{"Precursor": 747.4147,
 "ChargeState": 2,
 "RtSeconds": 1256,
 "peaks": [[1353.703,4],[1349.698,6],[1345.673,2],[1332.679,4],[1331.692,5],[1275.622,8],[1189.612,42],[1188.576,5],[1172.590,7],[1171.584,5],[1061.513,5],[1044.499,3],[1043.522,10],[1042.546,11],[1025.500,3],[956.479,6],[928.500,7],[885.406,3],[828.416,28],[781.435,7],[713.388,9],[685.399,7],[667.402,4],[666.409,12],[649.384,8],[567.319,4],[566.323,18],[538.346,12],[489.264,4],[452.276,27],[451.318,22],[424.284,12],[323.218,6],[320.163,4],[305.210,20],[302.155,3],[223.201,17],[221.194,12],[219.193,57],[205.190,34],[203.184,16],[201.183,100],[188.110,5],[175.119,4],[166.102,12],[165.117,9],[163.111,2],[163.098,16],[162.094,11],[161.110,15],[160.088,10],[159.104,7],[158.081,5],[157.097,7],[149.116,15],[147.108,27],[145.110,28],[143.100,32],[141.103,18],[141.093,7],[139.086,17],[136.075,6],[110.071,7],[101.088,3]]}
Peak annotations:
451.318 y(1)
538.346 y(2)
666.409 y(3)
781.435 y(4)
928.500 y(5)
1042.546 y(6)
452.276 b(1)
566.323 b(2)
713.388 b(3)
828.416 b(4)
956.479 b(5)
1043.522 b(6)
649.384 y(3)-NH3
1025.500 b(6)-H2O
424.284 a(1)
685.399 a(3)
305.210 tag ion
Best match: [+304.2054]-FNFDQSK[+304.2054] - 99%
PTMs: an iTRAQ 8-plex tag on the N-terminus and an iTRAQ 8-plex tag on K7
Chemical formula: C54[13C]14H104N16[15N]2O19
Stretches of unproven order: none

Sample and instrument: Organism(s): Acanthochromis polyacanthus. Sample conditions: material: whole brain; time: juvenile, 5 weeks old; extract: protein, tryptic peptides, SCX fractionated; mixed channels: control and elevated CO2 (short-term, long-term, inter-generational) for sensitive and tolerant parental phenotypes. The proteins had been digested by trypsin. The instrument used was Q Exactive HF.